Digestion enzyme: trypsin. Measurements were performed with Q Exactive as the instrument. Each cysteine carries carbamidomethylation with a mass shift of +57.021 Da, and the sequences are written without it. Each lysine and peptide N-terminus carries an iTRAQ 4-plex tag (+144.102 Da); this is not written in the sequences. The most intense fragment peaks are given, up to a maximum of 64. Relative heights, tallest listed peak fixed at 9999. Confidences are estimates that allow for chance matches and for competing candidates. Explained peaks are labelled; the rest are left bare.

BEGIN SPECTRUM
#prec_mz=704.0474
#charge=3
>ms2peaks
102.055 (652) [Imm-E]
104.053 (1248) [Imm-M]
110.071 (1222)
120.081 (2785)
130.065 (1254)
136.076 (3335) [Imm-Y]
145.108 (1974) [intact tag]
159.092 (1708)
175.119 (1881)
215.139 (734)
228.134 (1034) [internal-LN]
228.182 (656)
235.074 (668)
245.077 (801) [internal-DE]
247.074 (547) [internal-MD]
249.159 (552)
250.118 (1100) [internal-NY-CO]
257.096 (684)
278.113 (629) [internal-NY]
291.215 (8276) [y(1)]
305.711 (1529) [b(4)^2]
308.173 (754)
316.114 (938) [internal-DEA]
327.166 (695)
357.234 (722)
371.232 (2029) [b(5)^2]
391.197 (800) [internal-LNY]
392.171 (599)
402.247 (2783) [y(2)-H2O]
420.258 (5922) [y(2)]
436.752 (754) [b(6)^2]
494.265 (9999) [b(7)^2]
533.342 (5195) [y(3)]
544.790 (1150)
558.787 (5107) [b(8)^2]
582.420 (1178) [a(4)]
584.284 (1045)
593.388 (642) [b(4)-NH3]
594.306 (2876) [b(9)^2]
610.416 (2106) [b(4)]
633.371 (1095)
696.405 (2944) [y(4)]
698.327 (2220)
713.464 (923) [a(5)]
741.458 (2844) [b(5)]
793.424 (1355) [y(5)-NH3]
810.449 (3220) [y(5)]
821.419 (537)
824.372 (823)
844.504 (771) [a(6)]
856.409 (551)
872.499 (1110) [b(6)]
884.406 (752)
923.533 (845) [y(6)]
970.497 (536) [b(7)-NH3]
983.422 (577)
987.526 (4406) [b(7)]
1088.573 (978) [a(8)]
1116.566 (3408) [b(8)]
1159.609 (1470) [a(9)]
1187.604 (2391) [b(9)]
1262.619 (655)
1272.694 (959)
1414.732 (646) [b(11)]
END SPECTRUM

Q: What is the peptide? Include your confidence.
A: RLPVMMDEALNYLEK - confident, 99%

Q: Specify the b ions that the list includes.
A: b4, b5, b6, b7, b8, b9 and b11.

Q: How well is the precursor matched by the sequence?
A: The expected m/z is 704.0475, making the error -0.1 ppm.